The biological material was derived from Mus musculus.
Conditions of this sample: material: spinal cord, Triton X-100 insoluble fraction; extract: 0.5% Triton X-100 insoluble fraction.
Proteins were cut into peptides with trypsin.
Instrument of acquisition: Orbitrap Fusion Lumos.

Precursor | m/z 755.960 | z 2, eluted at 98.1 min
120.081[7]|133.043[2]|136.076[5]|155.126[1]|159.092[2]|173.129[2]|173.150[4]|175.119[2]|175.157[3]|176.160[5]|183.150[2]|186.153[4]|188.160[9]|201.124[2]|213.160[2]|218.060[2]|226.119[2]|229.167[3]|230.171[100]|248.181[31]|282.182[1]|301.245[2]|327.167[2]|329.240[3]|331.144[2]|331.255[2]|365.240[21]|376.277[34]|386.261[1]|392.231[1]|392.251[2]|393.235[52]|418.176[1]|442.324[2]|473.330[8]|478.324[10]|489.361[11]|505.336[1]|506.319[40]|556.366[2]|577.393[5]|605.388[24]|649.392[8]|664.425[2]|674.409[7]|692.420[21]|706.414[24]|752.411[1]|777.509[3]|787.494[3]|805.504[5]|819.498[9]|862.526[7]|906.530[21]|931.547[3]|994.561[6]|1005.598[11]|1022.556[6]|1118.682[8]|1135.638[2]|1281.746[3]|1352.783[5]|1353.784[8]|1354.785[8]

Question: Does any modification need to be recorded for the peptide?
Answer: Yes. Reportable: a TMT 6/10/11-plex tag on the N-terminus, carbamidomethylation on C7 and a TMT 6/10/11-plex tag on K9.

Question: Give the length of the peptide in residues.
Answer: 9 residues.

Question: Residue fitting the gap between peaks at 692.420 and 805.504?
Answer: Difference 113.084, in line with leucine or isoleucine (L/I) (residue mass 113.084).

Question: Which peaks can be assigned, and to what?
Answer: 230.171 [tag ion], 393.235 [b1+], 506.319 [b2+], 376.277 [y1+], 605.388 [b3+], 706.414 [y4+], 906.530 [y6+], 692.420 [b4+], 365.240 [a1+], 489.361 [y2+], 1005.598 [y7+], 478.324 [a2+], 819.498 [y5+], 1118.682 [y8+], 649.392 [y3+], 674.409 [b4-H2O+], 862.526 [b6+], 1022.556 [b7+], 994.561 [a7+], 136.076 [Y immonium], 577.393 [a3+], 805.504 [b5+], 787.494 [b5-H2O+], 777.509 [a5+], 133.043 [C(cam) immonium], 664.425 [a4+], 331.144 [internal LGC[Carbamidomethyl]], 1135.638 [b8+], 201.124 [internal SL], 218.060 [internal GC[Carbamidomethyl]], 213.160 [internal LV], 173.129 [internal SL-CO], 418.176 [internal SLGC[Carbamidomethyl]]

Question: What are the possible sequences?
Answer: [TMT6plex]-YLVSLGC[Carbamidomethyl]IK[TMT6plex]
Conf.: high, 99%

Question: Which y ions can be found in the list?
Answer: y1, y2, y3, y4, y5, y6, y7 and y8.

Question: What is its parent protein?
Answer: Importin subunit alpha-7 (Kpna6, O35345), residues 416 to 424.

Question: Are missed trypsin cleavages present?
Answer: Zero missed sites.

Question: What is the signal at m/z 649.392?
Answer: For m/z 649.392, the assignment is y3+: the last 3 residues (CIK), charge 1+.